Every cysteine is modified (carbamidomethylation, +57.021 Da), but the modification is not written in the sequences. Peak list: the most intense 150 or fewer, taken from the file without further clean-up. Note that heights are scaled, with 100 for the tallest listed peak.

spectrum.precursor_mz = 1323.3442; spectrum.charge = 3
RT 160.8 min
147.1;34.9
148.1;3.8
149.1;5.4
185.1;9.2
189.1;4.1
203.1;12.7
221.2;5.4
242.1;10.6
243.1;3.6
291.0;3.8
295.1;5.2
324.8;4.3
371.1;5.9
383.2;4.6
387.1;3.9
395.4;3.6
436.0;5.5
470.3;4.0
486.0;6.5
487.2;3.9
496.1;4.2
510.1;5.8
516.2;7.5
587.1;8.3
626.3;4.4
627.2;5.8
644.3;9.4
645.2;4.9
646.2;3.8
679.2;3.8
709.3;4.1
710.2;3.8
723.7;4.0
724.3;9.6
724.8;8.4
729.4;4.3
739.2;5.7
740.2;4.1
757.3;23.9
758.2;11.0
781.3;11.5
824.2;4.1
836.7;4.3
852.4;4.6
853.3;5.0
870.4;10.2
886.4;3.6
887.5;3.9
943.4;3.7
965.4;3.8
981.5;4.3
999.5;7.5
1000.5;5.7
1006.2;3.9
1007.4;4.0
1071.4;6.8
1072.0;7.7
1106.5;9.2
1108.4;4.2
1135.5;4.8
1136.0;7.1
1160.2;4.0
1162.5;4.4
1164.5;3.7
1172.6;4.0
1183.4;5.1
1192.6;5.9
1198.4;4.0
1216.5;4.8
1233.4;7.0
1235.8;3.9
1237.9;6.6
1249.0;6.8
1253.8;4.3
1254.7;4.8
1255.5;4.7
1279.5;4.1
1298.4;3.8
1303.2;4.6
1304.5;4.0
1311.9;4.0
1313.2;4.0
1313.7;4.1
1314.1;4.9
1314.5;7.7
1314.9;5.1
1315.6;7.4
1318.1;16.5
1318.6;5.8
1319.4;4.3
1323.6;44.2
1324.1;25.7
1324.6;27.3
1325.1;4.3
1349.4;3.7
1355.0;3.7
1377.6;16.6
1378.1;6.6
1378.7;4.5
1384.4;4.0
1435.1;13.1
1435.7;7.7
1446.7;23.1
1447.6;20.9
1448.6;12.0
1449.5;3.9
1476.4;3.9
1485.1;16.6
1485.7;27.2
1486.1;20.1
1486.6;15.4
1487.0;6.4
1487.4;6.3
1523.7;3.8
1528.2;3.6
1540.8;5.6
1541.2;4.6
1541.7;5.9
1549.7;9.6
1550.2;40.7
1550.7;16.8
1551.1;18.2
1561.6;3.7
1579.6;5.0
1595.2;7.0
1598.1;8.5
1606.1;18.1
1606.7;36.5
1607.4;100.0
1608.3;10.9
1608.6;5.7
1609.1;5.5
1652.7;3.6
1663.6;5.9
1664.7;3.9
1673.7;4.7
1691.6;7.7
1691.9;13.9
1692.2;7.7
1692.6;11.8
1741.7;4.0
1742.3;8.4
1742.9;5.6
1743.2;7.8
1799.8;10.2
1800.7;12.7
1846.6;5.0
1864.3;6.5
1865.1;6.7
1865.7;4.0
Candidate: IQEDTGILETDQELLQEAGLVLLPDKPATQCISDSK
Reliability: 0.99
Chemical formula: C170H283N43O63S
Precursor mass error: +3.1 ppm
Matched intensity: 29%
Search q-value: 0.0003
Protein match: Inhibitor of nuclear factor kappa-B kinase subunit beta (Ikbkb, Q5D0E0)
Taxon: Mus musculus
Neutral mass: 3967.011 Da
Residues the ladder does not order: I1-Q2, E13-L15, Q16-L23, P24-K26, P27-Q30, C31-S35
Interpreted peaks: 147.1 is y(1), 709.3 is y(6), 1106.5 is y(10), 1446.7 is y(13), 724.3 is y(13)(2+), 1135.5 is y(21)(2+), 1313.2 is y(24)(2+), 1377.6 is y(25)(2+), 1435.1 is y(26)(2+), 1485.7 is y(27)(2+), 1550.2 is y(28)(2+), 1606.7 is y(29)(2+), 1742.3 is y(32)(2+), 1799.8 is y(33)(2+), 242.1 is b(2), 371.1 is b(3), 587.1 is b(5), 644.3 is b(6), 757.3 is b(7), 870.4 is b(8), 999.5 is b(9), 1216.5 is y(11)-H2O, 626.3 is b(6)-H2O, 981.5 is b(9)-H2O, 645.2 is b(6) 13C, 758.2 is b(7) 13C, 1000.5 is b(9) 13C, 1447.6 is y(13) 13C

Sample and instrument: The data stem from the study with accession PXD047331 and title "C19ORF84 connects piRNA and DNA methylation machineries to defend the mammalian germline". The sample was sourced from Mus musculus. The enzyme used for digestion was trypsin. Instrument = Orbitrap Fusion Lumos; fragmentation = HCD. The fragment scans are low resolution (about ±0.5 m/z).